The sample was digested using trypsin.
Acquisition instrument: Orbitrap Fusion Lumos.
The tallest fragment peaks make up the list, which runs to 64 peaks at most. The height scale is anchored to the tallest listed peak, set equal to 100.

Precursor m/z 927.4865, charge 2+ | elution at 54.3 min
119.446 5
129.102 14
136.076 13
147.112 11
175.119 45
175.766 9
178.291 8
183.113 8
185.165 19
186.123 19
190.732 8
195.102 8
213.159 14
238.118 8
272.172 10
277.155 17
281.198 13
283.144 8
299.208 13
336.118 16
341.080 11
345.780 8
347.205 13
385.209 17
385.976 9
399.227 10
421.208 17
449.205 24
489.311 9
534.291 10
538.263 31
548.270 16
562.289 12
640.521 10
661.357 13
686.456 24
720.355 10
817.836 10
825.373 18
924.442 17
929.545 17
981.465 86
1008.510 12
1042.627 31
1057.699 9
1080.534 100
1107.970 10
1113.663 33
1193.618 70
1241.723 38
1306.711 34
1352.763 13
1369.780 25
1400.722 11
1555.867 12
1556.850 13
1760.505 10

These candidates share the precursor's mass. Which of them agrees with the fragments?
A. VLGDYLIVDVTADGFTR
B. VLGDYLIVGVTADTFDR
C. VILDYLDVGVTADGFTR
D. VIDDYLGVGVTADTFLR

B = VLGDYLIVGVTADTFDR. b and y ion matches: 9 for A, 12 for B, 2 for C and 2 for D.

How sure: 99%
Assigned peaks:
- Y immonium, 136.08
- y1, 175.12
- a2, 185.17
- b2, 213.16
- internal YL, 277.16
- internal GDY, 336.12
- b4, 385.21
- internal LGDY, 449.21
- internal YLIV, 489.31
- y4, 538.26
- b5, 548.27
- b6, 661.36
- y7, 825.37
- y8, 924.44
- y9, 981.47
- y10, 1080.53
- y11, 1193.62
- y12, 1306.71
Likely also present: GKLWQQALQDILIATR [z=2] - b2 186.12, b3 299.21, y3 347.21, y6 686.46, y8 929.55, y9 1042.63, y10 1113.66, y11 1241.72, y12 1369.78, y13 1555.87